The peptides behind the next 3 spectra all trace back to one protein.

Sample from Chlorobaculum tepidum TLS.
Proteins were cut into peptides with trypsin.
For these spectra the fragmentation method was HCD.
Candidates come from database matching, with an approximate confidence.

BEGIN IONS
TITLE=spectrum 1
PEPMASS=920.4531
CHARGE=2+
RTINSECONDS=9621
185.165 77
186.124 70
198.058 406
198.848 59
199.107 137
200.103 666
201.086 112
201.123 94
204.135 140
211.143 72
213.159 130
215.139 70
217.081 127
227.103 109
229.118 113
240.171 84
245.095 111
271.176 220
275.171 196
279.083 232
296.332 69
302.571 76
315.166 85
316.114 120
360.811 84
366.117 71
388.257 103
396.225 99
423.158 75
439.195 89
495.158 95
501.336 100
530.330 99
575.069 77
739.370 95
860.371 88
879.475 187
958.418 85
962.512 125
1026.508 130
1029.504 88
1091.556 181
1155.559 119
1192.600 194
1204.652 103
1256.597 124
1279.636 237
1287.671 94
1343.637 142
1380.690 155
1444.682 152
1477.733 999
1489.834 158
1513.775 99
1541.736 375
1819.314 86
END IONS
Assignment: AGAVPTSTEM(+15.99)AMFELLR
Probability correct: 95%
Labelled peaks: 200.103 is b(3); 271.176 is y(2)-NH3; 396.225 is b(5); 530.330 is y(4); 879.475 is y(7); 962.512 is y(8)-CH4SO; 1026.508 is y(8); 1091.556 is y(9)-CH4SO; 1155.559 is y(9); 1192.600 is y(10)-CH4SO; 1256.597 is y(10); 1279.636 is y(11)-CH4SO; 1343.637 is y(11); 1380.690 is y(12)-CH4SO; 1444.682 is y(12); 1477.733 is y(13)-CH4SO; 1541.736 is y(13)
Likely interfering peptide: M(+15.99)MSEVIDAEVM(+15.99)PGIQGGPLMHIIAGK (3+, m/z 919.45): 204.135 is y(2); 275.171 is y(3); 279.083 is b(2); 366.117 is b(3); 388.257 is y(4); 495.158 is b(4); 501.336 is y(5)

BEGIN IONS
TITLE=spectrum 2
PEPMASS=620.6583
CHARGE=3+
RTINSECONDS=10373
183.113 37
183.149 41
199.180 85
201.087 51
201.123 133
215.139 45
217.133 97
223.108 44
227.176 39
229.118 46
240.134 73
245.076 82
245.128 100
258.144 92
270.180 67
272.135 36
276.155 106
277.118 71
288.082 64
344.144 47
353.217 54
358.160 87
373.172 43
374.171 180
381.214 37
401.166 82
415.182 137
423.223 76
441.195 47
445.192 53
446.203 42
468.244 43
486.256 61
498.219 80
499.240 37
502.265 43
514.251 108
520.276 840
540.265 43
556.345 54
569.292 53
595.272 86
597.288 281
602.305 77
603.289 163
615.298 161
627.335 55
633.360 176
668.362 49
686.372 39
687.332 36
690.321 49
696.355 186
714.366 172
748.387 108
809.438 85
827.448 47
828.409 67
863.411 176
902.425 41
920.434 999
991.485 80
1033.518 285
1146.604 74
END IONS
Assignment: TVDELGVLIGDDLPFEK
Probability correct: 99%
Labelled peaks: 183.113 is b(2)-H2O; 199.180 is internal-LI-CO; 201.123 is b(2); 217.133 is internal-PF-CO; 227.176 is internal-LI; 229.118 is internal-DL; 245.076 is internal-DE; 245.128 is internal-PF; 258.144 is y(2)-H2O; 270.180 is internal-LGV; 276.155 is y(2); 277.118 is internal-FE; 288.082 is internal-GDD; 344.144 is internal-VDE; 358.160 is internal-DEL; 374.171 is internal-PFE; 401.166 is internal-IGDD; 415.182 is internal-DELG; 423.223 is y(3); 441.195 is internal-DDLP; 445.192 is b(4); 502.265 is y(4)-H2O; 520.276 is y(4); 540.265 is b(5)-H2O; 597.288 is b(6)-H2O; 615.298 is b(6); 633.360 is y(5); 686.372 is a(7); 696.355 is b(7)-H2O; 714.366 is b(7); 748.387 is y(6); 809.438 is b(8)-H2O; 827.448 is b(8); 863.411 is y(7); 902.425 is y(8)-H2O; 920.434 is y(8); 1033.518 is y(9); 1146.604 is y(10)

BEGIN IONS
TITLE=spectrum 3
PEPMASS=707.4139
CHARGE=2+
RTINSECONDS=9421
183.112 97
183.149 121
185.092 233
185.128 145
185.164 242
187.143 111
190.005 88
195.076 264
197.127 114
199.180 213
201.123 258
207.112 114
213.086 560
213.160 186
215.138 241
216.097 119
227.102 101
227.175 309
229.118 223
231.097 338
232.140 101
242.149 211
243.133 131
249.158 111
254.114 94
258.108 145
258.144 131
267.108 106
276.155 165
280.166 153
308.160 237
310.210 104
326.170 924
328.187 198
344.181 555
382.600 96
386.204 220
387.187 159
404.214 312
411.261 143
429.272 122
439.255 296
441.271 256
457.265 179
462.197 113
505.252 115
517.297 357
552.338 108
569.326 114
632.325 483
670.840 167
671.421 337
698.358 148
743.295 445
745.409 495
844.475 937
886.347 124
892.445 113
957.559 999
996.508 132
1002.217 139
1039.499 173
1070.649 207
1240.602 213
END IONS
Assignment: ETLLLVIDIQEK
Probability correct: 99%
Labelled peaks: 185.164 is internal-LV-CO; 187.143 is internal-TL-CO; 197.127 is internal-TL-H2O; 199.180 is internal-LL-CO; 201.123 is internal-ID-CO; 213.086 is b(2)-H2O; 213.160 is internal-LV; 215.138 is internal-TL; 227.175 is internal-LL; 229.118 is internal-ID; 231.097 is b(2); 242.149 is internal-IQ; 258.108 is internal-QE; 258.144 is y(2)-H2O; 276.155 is y(2); 326.170 is b(3)-H2O; 328.187 is internal-VID; 344.181 is b(3); 386.204 is y(3)-H2O; 387.187 is y(3)-NH3; 404.214 is y(3); 429.272 is a(4); 439.255 is b(4)-H2O; 441.271 is internal-LVID; 457.265 is b(4); 517.297 is y(4); 552.338 is b(5)-H2O; 632.325 is y(5); 745.409 is y(6); 844.475 is y(7); 957.559 is y(8); 1070.649 is y(9)

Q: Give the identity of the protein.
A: Hydrolase, isochorismatase family (CT1677, Q8KBV5).

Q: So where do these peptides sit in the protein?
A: ETLLLVIDIQEK (6-17), TVDELGVLIGDDLPFEK (59-75), AGAVPTSTEMAMFELLR (148-164).

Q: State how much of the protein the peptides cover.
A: In residues: 46 of 181, or 25%.